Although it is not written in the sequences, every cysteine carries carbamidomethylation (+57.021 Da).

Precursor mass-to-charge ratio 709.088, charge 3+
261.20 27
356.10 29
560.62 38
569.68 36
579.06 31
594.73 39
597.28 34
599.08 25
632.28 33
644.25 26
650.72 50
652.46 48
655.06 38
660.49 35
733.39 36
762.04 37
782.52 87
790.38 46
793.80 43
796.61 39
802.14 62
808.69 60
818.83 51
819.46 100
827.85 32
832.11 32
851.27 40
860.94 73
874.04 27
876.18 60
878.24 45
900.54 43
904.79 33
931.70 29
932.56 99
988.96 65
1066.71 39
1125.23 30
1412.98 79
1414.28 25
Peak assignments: y7 860.94, y8 +Q 988.96, y10++ +QA 594.73, y16++ 900.54, b7++ 356.10, b10 +DLQ 1066.71, b11++ +A 569.68, b13 +QF 1412.98, b16++ +PQL 876.18, b11-H2O++ 560.62
Top candidate: VLLTGLLDLQAQFPQLISR
Estimated confidence: strong, 90%
Chemical formula: C98H165N25O27; Share of listed intensity explained: 28%; Bond coverage: 8 of 18; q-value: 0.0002; Species: Bos taurus; Precursor neutral mass: 2124.242 Da; Residues whose order the peaks leave open: V1-L3, T4-L7, D8-L9, P14-L16, I17-R19

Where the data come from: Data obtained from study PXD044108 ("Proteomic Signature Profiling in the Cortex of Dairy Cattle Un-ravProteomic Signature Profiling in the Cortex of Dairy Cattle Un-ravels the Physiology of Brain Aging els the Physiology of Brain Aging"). The sample material stems from Bos taurus. Sample details: material: brain cortex; health: healthy; treatment: aged (16-24 years). Cleavage enzyme: trypsin. The fragmentation method was CID, and the measurements were made on LTQ Orbitrap. The fragment scans are low resolution (about ±0.5 m/z).